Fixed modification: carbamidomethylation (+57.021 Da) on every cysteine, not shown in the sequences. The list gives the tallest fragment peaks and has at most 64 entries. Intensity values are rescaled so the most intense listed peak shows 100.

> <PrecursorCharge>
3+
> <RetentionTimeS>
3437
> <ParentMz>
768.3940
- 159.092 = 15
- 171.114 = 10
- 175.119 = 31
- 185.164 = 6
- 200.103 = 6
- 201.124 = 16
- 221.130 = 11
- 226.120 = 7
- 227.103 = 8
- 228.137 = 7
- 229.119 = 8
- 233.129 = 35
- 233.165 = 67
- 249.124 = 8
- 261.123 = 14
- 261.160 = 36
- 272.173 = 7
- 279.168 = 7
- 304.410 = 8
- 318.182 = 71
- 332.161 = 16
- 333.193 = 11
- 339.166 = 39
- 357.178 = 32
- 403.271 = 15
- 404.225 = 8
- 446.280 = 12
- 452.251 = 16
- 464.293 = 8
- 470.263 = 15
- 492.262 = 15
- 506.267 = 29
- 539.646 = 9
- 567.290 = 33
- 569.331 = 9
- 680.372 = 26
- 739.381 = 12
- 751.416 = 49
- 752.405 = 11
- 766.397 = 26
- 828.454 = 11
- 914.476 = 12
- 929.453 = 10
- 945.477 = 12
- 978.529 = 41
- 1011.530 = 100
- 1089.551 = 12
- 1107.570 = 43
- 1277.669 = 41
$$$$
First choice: EVQIVSTVDSSFPYAIYTQR
Posterior probability: 99%
Mods: none | Molecular formula: C104H159N25O34 | Calculated monoisotopic mass: 2302.1481 Da | Error: +5.2 ppm | Intensity explained: 47% | Backbone bonds with an ion: 11 of 19 | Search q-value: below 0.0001 | Protein match: Immunoglobulin superfamily member 3 (Igsf3, Q6ZQA6) | Precursor neutral mass: 2302.160 Da | Residues whose order the peaks leave open: E1-V2, S6-F12, T18-Q19
Explained peaks:
175.12,y1
201.12,a2
228.14,VQ internal
229.12,b2
233.13,PY-CO internal
261.12,PY internal
332.16,SFP internal
339.17,b3-H2O
357.18,b3
404.23,y3
452.25,b4-H2O
470.26,b4
506.27,y8++
567.29,y4
569.33,b5
680.37,y5
751.42,y6
914.48,y7
1011.53,y8

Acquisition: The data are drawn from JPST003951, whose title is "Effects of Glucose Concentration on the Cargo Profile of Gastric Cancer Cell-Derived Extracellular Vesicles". Species: Mus musculus. For digestion, trypsin was used. Instrument for these spectra: Q Exactive.